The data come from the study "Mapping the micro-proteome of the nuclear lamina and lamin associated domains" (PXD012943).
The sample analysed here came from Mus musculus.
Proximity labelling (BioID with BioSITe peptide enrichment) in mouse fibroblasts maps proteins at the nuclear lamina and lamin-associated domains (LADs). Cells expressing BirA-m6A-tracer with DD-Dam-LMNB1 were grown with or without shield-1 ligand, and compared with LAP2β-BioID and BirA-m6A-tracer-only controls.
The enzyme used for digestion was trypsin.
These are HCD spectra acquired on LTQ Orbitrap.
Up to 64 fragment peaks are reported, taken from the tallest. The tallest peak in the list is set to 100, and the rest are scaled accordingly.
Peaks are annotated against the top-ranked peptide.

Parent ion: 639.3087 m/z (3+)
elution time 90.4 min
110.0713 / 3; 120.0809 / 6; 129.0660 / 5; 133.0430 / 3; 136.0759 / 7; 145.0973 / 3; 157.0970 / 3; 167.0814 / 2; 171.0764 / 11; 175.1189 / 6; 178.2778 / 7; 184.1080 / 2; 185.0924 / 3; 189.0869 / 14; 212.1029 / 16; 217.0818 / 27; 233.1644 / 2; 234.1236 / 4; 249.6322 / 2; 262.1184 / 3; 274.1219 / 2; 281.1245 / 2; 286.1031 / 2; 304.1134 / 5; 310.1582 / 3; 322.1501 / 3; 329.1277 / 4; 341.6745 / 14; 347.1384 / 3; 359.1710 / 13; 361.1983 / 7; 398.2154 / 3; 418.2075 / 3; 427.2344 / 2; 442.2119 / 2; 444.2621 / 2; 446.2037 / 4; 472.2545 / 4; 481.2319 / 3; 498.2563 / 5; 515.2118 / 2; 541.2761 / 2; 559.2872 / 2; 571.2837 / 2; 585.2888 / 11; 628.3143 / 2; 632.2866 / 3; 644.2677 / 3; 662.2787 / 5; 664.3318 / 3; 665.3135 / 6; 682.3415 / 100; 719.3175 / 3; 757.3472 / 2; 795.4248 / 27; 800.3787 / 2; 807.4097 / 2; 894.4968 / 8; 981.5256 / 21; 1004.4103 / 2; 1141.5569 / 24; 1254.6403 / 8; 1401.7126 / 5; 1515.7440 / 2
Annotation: 682.3415 (y5), 217.0818 (b2), 795.4248 (y6), 1141.5569 (y9), 981.5256 (y8), 212.1029 (int PN), 341.6745 (y5++), 189.0869 (a2), 359.1710 (int PNF), 585.2888 (y4), 894.4968 (y7), 1254.6403 (y10), 361.1983 (y2), 120.0809 (imm(F)), 175.1189 (y1), 665.3135 (y5-NH3), 304.1134 (b3), 1401.7126 (y11), 498.2563 (y3), 662.2787 (b6), 472.2545 (int PNFL), 234.1236 (int NF-CO), 446.2037 (int SPNF), 329.1277 (int C(cam)SV-H2O), 185.0924 (int SP), 644.2677 (b6-H2O), 664.3318 (y5-H2O), 719.3175 (int PNFLC(cam)S), 347.1384 (int C(cam)SV), 262.1184 (int NF), 133.0430 (imm(C(cam))), 157.0970 (int SP-CO), 632.2866 (int PNFLC(cam)), 398.2154 (y6++), 481.2319 (y3-NH3), 322.1501 (int PSH), 110.0713 (imm(H)), 184.1080 (int PN-CO), 167.0814 (int SP-H2O), 1004.4103 (b9-H2O), 757.3472 (b7-H2O), 249.6322 (y3++), 286.1031 (b3-H2O), 274.1219 (int LC(cam)), 1515.7440 (y12), 515.2118 (b5), 571.2837 (y9++)
Candidates, best first:
#1 TDSPNFLC(cam)SVLPSHWR 0.99
Elemental formula: C85H126N24O25S
Error: -0.2 ppm
Explained intensity: 87%
Cleavages seen: 14 of 15
Residues whose order the peaks leave open: T1-D2